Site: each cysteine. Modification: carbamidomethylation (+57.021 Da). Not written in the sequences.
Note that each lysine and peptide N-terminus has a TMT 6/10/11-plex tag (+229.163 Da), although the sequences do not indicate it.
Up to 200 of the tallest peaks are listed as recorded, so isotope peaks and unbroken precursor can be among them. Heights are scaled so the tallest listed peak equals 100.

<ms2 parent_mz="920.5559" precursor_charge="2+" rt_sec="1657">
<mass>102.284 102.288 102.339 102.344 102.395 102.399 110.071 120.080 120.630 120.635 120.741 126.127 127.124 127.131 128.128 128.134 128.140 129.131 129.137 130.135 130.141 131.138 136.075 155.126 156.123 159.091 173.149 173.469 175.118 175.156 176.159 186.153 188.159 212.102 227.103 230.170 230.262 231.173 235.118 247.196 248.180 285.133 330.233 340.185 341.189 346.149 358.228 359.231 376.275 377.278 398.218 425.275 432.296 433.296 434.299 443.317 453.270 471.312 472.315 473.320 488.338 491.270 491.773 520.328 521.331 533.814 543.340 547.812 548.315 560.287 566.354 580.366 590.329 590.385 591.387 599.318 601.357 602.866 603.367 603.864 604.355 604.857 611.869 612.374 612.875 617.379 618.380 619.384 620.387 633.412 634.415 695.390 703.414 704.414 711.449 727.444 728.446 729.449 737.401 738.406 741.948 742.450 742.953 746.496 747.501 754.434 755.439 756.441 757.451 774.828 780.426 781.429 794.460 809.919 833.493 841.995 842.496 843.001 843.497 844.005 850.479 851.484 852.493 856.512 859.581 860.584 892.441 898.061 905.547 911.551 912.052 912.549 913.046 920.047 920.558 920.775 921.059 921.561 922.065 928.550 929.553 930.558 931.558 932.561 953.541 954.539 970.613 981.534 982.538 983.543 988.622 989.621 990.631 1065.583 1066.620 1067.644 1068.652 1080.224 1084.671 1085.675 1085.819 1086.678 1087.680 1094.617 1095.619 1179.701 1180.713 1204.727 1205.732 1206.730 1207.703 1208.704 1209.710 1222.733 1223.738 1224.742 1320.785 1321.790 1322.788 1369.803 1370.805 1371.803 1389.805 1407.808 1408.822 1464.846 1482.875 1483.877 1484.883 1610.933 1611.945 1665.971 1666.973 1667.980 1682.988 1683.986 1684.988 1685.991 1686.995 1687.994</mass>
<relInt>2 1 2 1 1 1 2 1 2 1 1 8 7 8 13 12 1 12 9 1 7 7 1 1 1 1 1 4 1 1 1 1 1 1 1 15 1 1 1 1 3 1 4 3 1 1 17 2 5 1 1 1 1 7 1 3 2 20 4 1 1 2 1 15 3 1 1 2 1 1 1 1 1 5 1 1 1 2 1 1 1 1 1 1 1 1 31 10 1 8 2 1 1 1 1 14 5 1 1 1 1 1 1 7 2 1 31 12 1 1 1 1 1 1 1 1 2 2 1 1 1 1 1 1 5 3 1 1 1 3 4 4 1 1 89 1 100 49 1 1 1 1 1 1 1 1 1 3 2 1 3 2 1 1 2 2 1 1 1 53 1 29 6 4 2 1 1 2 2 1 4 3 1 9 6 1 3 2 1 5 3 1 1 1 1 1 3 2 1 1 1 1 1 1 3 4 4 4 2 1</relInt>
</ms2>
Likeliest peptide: QLFHPELLISGK - confident
Mods: only the fixed ones | Chemical formula: C81[13C]8H144N18[15N]2O21 | Backbone bonds with an ion: 11 of 11 | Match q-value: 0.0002 | Protein's organism: Chaetomium thermophilum | Observed mass: 1839.097 Da
Matched peaks:
ion	m/z
immonium H	110.071
immonium F	120.080
tag reporter	126.127
tag reporter	127.124
tag reporter	127.131
tag reporter	128.128
tag reporter	128.134
tag reporter	128.140
tag reporter	129.131
tag reporter	129.137
tag reporter	130.135
tag reporter	130.141
tag reporter	131.138
int(PE)	227.103
tag ion	230.170
tag ion iso1	231.173
int(HP)	235.118
int(FH)	285.133
a1	330.233
int(PEL)	340.185
int(PEL) iso1	341.189
b1	358.228
b1 iso1	359.231
y1	376.275
y1 iso1	377.278
int(LFH)	398.218
y2	433.296
y2 iso1	434.299
a2	443.317
int(PELL)	453.270
b2	471.312
b2 iso1	472.315
b2 iso2	473.320
b6(2+)	491.270
b6(2+) iso1	491.773
y3	520.328
y3 iso1	521.331
y8(2+)	543.340
b7(2+)	547.812
b7(2+) iso1	548.315
int(PELLI)	566.354
a3	590.385
a3 iso1	591.387
b3-NH3	601.357
y9-H2O(2+)	602.866
y9-H2O(2+) iso1	603.367
y9-H2O(2+) iso2	603.864
b8(2+)	604.355
b8(2+) iso1	604.857
y9(2+)	611.869
y9(2+) iso1	612.374
y9(2+) iso2	612.875
b3	618.380
b3 iso1	619.384
b3 iso2	620.387
y4	633.412
y4 iso1	634.415
a4	727.444
a4 iso1	728.446
a4 iso2	729.449
y11(2+)	741.948
y11(2+) iso1	742.450
y11(2+) iso2	742.953
y5	746.496
y5 iso1	747.501
b4	755.439
b4 iso1	756.441
b4 iso2	757.451
b5	852.493
y6	859.581
y6 iso1	860.584
parent-H2O(2+)	911.551
parent-NH3(2+)	912.052
parent-NH3(2+) iso1	912.549
parent-NH3(2+) iso2	913.046
parent(2+)	920.558
parent(2+) iso1	921.059
parent(2+) iso2	921.561
parent(2+) iso3	922.065
a6	953.541
a6 iso1	954.539
y7-H2O	970.613
b6	981.534
b6 iso1	982.538
b6 iso2	983.543
y7	988.622
y7 iso1	989.621
y7 iso2	990.631
a7	1066.620
y8	1085.675
y8 iso1	1086.678
y8 iso2	1087.680
b7	1094.617
b7 iso1	1095.619
a8	1179.701
a8 iso1	1180.713
y9-H2O	1204.727
y9-H2O iso1	1205.732
y9-H2O iso2	1206.730
b8	1207.703
b8 iso1	1208.704
b8 iso2	1209.710
y9	1222.733
y9 iso1	1223.738
y9 iso2	1224.742
b9	1320.785
b9 iso1	1321.790
b9 iso2	1322.788
y10	1369.803
y10 iso1	1370.805
y10 iso2	1371.803
b10-H2O	1389.805
b10	1407.808
b10 iso1	1408.822
b11	1464.846
y11	1482.875
y11 iso1	1483.877
y11 iso2	1484.883

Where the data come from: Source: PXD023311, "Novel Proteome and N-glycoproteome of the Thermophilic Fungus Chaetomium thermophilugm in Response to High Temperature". Source organism: Thermochaetoides thermophila. Conditions of this sample: strain: CGMCC 3.17990; material: mycelium; medium: CCM medium; time: 3 days growth; temperature: 30, 50 and 55 °C mixed in one TMT set; fraction: 3. Digestion was done with trypsin. The fragmentation method was HCD, and the measurements were made on Q Exactive Plus.